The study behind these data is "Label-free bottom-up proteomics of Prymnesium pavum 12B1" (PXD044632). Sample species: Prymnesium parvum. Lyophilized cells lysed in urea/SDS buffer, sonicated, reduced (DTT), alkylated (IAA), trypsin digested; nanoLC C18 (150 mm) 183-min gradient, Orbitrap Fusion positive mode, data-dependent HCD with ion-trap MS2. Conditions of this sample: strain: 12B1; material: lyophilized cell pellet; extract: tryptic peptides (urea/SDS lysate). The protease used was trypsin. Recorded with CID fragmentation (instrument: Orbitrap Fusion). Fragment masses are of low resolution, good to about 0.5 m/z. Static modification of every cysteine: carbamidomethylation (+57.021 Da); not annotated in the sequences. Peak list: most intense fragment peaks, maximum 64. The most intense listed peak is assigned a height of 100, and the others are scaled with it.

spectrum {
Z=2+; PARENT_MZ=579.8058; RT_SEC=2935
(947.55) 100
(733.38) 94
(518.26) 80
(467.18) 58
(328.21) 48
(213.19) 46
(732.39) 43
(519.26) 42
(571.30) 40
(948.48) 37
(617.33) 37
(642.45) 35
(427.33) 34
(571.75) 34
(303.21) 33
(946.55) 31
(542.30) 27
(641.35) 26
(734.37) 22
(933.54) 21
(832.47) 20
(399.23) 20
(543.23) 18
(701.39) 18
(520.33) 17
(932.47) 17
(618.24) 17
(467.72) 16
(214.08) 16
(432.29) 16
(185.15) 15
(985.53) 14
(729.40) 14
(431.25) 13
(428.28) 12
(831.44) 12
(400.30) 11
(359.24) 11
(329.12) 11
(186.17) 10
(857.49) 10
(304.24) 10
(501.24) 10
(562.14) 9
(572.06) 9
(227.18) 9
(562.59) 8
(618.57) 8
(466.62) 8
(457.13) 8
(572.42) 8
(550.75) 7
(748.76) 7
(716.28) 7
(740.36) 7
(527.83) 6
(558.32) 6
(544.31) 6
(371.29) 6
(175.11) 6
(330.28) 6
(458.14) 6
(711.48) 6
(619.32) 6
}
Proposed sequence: VLDVDVSQQR
Confidence: 99%
Modifications: none
Explained intensity: 40%
Bond coverage: 8 of 9
From protein: Acetyl-coenzyme A synthetase (AB1Y20_000779, A0AB34K5T0)
Location: 41-50
Protein's organism: Prymnesium parvum
Observed mass: 1157.597 Da
Interpreted peaks: y1 at 175.11, a2 at 185.15, b2 at 213.19, y2 at 303.21, b3 at 328.21, a4 at 399.23, b4 at 427.33, b4 M+1 at 428.28, y3 at 431.25, y4-NH3 at 501.24, y4 at 518.26, b5 at 542.30, precursor-H2O(2+) at 571.30, y5 at 617.33, y5 M+1 at 618.24, b6 at 641.35, y6 at 732.39, y7 at 831.44, y8 at 946.55